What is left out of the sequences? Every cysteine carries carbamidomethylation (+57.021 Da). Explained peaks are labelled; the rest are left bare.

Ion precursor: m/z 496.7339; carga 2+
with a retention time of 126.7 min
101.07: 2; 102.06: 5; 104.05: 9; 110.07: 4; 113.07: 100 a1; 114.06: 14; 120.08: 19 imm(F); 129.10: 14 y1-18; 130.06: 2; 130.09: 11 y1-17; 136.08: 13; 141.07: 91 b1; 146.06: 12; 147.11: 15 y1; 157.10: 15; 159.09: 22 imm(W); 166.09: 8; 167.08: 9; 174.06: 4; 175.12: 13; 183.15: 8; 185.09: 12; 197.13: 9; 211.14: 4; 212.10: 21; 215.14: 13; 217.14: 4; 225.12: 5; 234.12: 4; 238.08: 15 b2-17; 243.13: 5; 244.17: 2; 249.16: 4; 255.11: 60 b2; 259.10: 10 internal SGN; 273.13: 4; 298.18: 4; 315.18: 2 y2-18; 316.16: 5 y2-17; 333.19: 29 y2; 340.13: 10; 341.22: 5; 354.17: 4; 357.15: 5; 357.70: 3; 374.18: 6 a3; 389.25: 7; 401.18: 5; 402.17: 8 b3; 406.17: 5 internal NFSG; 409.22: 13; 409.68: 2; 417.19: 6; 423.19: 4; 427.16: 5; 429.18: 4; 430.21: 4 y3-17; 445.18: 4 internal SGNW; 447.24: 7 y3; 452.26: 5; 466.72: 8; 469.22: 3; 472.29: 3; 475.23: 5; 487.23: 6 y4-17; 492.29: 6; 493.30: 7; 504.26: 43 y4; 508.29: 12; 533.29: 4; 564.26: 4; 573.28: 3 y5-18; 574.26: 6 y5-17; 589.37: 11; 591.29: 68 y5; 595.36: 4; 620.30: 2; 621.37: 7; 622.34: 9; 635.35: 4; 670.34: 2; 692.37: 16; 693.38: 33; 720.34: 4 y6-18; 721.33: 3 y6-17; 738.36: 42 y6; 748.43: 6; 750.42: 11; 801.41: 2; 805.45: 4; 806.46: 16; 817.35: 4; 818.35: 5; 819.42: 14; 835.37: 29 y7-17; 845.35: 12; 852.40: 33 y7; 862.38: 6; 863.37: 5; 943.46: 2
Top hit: (+43.01)-PNFSGNWK (prob. 0.99)
Mods: carbamylation on the N-terminus | Chemical formula: C45H61N13O13 | Calculated mass: 991.4512 Da | Error: +2.1 ppm | Cleavages seen: 7 of 7 | Species: Homo sapiens | Order not fixed by the main ion series: none

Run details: In terms of species, the sample is from Homo sapiens. Experimental condition: material: cell line; strain: KURAMOCHI. Proteolytic enzyme: trypsin. Fragmentation method: HCD.